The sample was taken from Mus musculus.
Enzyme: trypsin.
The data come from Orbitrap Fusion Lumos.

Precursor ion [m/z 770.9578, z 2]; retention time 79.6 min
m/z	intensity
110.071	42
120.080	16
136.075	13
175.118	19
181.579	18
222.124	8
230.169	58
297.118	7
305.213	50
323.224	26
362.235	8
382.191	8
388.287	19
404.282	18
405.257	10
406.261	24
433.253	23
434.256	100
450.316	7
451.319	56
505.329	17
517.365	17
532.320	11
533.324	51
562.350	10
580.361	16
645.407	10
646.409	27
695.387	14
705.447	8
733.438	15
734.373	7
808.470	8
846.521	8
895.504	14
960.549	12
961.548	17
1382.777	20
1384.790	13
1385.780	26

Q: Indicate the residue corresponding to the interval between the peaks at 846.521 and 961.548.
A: The gap is 115.027, which matches aspartate (D), residue mass 115.027.

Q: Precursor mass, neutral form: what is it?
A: Multiplying (m/z − 1.00728) by 2 gives a neutral mass of 1539.901 Da.

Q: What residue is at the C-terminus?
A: It is lysine (K).

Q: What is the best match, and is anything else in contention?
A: [+304.2071]-EVLSLDEK[+304.2071] - high, 99%

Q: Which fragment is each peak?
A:
intact tag	305.21
a1	406.26
b1	434.26
y1	451.32
a2	505.33
b2	533.32
y2-H2O	562.35
y2	580.36
b3	646.41
y3	695.39
a4	705.45
b4	733.44
y4	808.47
b5	846.52
y5	895.50
b6	961.55

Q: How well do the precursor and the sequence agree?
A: The mass error is +0.3 ppm, as the calculated m/z is 770.9575.